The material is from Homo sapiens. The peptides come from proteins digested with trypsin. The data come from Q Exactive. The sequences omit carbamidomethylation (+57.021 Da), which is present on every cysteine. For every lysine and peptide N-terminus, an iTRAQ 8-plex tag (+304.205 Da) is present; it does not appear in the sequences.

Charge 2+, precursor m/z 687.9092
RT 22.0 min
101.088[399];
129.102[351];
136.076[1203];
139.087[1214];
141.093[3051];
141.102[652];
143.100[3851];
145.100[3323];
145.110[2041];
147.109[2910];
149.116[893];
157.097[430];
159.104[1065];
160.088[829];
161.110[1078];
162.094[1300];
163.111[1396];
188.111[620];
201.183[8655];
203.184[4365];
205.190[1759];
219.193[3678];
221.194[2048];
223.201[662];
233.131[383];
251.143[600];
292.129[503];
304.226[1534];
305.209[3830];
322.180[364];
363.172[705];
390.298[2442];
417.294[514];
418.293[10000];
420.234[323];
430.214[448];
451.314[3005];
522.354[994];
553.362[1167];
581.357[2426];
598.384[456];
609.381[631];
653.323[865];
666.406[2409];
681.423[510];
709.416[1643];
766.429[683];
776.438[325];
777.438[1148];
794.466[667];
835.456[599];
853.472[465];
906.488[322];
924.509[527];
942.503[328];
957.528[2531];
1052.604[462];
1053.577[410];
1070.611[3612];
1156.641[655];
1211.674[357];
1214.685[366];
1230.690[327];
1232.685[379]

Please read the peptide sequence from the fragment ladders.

Precursor (2+) at m/z 687.9092: neutral mass 1373.804 Da.

y ladder from the C-terminus, baseline water + proton = 19.018:
y1 451.314: +432.296 = K(+304.21)
y2 522.354: +71.040 = A
y3 609.381: +87.027 = S
y4 666.406: +57.025 = G
y5 794.466: +128.060 = Q
y6 957.528: +163.062 = Y
The gap from the last y ion to the whole peptide (MH+) is 417.28, which corresponds to L/I with the terminal +304.21

The b ions, taken from the N-terminus, build up from a proton (1.007):
b1 418.293: +417.286 = L/I with the terminal +304.21
b2 581.357: +163.064 = Y
b3 709.416: +128.059 = Q
b4 766.429: +57.013 = G
b5 853.472: +87.043 = S
b6 924.509: +71.037 = A
End of the b ladder to MH+ - H2O: 432.29 = K(+304.21)

Match: IYQGSAK, calculated mass 1373.813 Da. Telling L from I takes more than these masses.

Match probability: 99%
Peak assignments: {"418.293": "b1", "451.314": "y1", "957.528": "y6", "390.298": "a1", "581.357": "b2", "666.406": "y4", "709.416": "b3", "136.076": "immonium Y", "553.362": "a2", "777.438": "y5-NH3", "522.354": "y2", "766.429": "b4", "794.466": "y5", "609.381": "y3", "835.456": "b5-H2O", "924.509": "b6", "681.423": "a3", "853.472": "b5", "906.488": "b6-H2O"}